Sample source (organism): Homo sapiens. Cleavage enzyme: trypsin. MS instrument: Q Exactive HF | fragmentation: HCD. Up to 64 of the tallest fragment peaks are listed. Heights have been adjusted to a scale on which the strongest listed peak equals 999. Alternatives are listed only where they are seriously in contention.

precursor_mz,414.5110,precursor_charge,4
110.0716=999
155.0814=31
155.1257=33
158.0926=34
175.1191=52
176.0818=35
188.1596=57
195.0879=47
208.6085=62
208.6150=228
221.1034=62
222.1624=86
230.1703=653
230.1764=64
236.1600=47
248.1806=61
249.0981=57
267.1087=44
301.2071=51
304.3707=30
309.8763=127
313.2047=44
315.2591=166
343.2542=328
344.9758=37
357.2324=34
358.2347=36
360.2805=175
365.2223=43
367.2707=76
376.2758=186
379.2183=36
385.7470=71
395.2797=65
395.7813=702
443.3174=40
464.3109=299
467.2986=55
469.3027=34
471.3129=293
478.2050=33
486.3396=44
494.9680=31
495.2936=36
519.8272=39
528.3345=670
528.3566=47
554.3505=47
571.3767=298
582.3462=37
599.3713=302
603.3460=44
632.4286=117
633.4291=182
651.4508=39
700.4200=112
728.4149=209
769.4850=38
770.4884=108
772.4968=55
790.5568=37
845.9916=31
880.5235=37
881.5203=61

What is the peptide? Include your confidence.
[+229.1629]-LQGAEHGK[+229.1629]K[+229.1629] - secure

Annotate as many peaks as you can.
110.0716 H immonium, 395.7813 y3²⁺, 528.3345 b3, 230.1703 intact tag, 343.2542 b1, 599.3713 b4, 464.3109 y4²⁺, 571.3767 a4, 471.3129 b2, 728.4149 b5, 376.2758 y1, 315.2591 a1, 309.8763 y4³⁺, 700.4200 a5, 367.2707 y2²⁺, 249.0981 int EH-H2O, 195.0879 int HG, 267.1087 int EH, 443.3174 a2, 519.8272 y5-H2O²⁺, 790.5568 y3, 582.3462 b4-NH3

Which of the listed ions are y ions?
y1, y2, y3 and y4.

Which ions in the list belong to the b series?
b1, b2, b3, b4 and b5.

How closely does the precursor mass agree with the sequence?
The calculated m/z comes out at 414.5106, for an error of +0.9 ppm.

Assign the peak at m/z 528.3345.
m/z 528.3345: b3, the first 3 residues (LQG), charge 1+.